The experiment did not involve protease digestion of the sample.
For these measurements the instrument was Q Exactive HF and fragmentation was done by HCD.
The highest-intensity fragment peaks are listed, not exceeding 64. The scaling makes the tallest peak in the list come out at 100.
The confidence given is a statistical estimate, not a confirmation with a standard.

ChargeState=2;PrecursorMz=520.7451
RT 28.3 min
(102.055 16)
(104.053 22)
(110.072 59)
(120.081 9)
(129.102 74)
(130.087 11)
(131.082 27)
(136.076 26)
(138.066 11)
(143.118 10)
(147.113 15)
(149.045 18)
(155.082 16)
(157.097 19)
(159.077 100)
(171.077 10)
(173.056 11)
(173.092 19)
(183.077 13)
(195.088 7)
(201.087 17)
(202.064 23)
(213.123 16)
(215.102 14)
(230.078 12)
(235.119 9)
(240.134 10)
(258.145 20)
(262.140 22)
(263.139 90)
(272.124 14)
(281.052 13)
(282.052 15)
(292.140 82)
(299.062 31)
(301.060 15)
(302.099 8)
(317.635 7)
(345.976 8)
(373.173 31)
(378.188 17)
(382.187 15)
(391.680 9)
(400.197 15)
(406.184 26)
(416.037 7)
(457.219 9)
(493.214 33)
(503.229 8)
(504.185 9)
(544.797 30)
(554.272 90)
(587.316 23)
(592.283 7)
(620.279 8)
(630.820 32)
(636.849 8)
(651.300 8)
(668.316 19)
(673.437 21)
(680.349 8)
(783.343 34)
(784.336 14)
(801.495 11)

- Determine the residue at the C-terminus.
  Phenylalanine [F].

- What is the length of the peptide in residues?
  10 amino acid residues.

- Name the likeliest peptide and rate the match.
  TGVDNPGHPF
Estimated confidence: 0.99

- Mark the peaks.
  immonium H 110.072 | immonium F 120.081 | a2 131.082 | b2 159.077 | b3-H2O 240.134 | b3 258.145 | y2 263.139 | internal-GVD 272.124 | internal-PGH 292.140 | b4 373.173 | y3-H2O 382.187 | y3 400.197 | internal-NPGH 406.184 | y4 457.219 | y5 554.272 | y6 668.316 | y7 783.343